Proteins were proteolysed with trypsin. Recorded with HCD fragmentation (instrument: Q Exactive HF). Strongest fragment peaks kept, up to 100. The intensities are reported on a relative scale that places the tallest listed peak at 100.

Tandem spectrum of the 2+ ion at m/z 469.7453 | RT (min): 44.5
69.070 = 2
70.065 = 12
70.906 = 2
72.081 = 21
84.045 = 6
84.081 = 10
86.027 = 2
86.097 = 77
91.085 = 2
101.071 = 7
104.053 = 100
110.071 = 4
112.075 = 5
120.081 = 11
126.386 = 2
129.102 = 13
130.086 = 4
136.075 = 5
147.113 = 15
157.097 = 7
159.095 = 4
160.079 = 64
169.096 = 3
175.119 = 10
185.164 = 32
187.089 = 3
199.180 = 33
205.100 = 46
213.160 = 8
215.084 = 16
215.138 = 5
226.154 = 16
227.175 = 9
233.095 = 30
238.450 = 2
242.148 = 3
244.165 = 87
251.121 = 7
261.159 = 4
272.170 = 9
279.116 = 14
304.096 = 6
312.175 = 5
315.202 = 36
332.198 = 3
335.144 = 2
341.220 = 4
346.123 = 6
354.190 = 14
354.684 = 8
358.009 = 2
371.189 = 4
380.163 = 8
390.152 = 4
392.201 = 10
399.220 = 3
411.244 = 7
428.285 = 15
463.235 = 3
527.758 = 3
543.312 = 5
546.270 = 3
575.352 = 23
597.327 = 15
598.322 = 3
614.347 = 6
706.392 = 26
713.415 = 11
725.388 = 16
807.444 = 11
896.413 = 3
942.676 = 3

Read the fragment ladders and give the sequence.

Precursor m/z = 469.7453, charge = 2+, neutral mass = 937.476 Da.

Reading from the C-terminal end, the y series starts at water plus a proton (19.018):
y1 147.113: +128.095 = K
y2 244.165: +97.052 = P
y3 315.202: +71.037 = A
y4 428.285: +113.083 = L/I
y5 575.352: +147.067 = F
y6 706.392: +131.040 = M
y7 807.444: +101.052 = T
Last y ion to whole peptide (MH+): 131.04 = M

MTMFIAPK is the matched peptide, and its calculated mass is 937.477 Da. The mass differences alone cannot distinguish L from I.

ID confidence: 0.99
Ion assignments: 104.05 -> Imm-M; 244.17 -> y2; 86.10 -> Imm-L/I; 205.10 -> a2; 315.20 -> y3; 233.10 -> b2; 706.39 -> y6; 575.35 -> y5; 215.08 -> b2-H2O; 226.15 -> y2-H2O; 428.29 -> y4; 147.11 -> y1; 279.12 -> internal MF; 129.10 -> y1-H2O; 70.07 -> Imm-P; 120.08 -> Imm-F; 807.44 -> y7; 84.08 -> Imm-K-NH3; 392.20 -> internal MFI; 380.16 -> internal TMF; 251.12 -> internal MF-CO; 346.12 -> b3-H2O; 261.16 -> internal FI; 130.09 -> y1-NH3; 463.24 -> internal MFIA; 332.20 -> internal FIA; 169.10 -> internal AP